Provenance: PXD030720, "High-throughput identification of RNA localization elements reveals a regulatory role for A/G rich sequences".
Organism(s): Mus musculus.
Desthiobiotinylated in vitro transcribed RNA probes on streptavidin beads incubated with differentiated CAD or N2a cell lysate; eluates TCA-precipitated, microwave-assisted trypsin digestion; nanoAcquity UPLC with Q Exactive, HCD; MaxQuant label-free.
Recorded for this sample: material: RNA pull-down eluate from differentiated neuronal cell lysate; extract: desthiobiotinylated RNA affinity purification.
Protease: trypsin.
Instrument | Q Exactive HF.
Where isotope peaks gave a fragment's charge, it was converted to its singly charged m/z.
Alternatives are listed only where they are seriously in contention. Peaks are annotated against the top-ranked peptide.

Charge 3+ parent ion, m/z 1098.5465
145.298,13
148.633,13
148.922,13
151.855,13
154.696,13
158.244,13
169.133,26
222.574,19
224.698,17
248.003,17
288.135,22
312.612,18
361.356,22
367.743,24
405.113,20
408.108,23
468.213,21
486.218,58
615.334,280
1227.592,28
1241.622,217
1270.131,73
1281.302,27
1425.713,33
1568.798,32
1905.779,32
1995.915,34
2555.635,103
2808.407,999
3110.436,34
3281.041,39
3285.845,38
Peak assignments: {"615.334": "y(5)", "1241.622": "y(11)", "1270.131": "y(25)++", "2808.407": "y(28)", "486.218": "b(5)"}
Putative IDs:
- SDSPVPTAPTSSGPKPSTTSVAPELATDPELEK 60%
Measured neutral mass: 3292.618 Da